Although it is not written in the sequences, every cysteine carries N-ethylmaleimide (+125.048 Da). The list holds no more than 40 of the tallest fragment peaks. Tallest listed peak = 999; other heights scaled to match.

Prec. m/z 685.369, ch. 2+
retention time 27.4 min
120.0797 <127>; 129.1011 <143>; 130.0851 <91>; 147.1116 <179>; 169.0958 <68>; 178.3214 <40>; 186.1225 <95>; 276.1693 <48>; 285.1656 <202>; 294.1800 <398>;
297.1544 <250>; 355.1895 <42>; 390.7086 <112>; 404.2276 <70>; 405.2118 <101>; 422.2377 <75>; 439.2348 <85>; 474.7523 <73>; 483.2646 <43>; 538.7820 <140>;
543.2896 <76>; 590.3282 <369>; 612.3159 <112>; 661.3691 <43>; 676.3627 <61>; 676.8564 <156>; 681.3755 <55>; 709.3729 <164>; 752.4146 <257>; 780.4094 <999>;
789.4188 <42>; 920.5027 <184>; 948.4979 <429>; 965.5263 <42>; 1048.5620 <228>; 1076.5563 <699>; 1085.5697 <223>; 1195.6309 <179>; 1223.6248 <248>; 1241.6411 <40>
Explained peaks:
147.1116  y1 +K
294.1800  y2 +F
422.2377  y3 +Q
590.3282  y5 +PA
661.3691  y6 +A
789.4188  y8 +GA
1085.5697  y12
543.2896  y12^2
285.1656  b3 +AGR
709.3729  b9
355.1895  b9^2
780.4094  b10 +A
390.7086  b10^2
948.4979  b12 +PA
474.7523  b12^2
1076.5563  b13 +Q
538.7820  b13^2
1223.6248  b14 +F
612.3159  b14^2
129.1011  y1-H2O
130.0851  y1-NH3
276.1693  y2-H2O
404.2276  y3-H2O
405.2118  y3-NH3
681.3755  a9
752.4146  a10
920.5027  a12
1048.5620  a13
1195.6309  a14
676.3627  parent-H2O^2
676.8564  parent-NH3^2
169.0958  internal-AP
297.1544  internal-PAQ
120.0797  immonium F
Plausible peptides:
1) AGRPGAAGAAPAQFK, 0.99
Mods: none; Theoretical neutral mass: 1368.7262 Da; Intensity explained: 95%; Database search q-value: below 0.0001; Neutral mass: 1368.723 Da; Order taken from the database: A1-R3, P4-A7, G8-A9, P11-A12

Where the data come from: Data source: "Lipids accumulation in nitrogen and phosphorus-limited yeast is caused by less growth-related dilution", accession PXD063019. Organisms in this study: Yarrowia lipolytica and Rhodotorula toruloides. Experimental condition: strain: IFO0880; material: cells; method: label-free data-dependent acquisition, Orbitrap Fusion Lumos. The sample was digested using trypsin. The fragments were produced by HCD.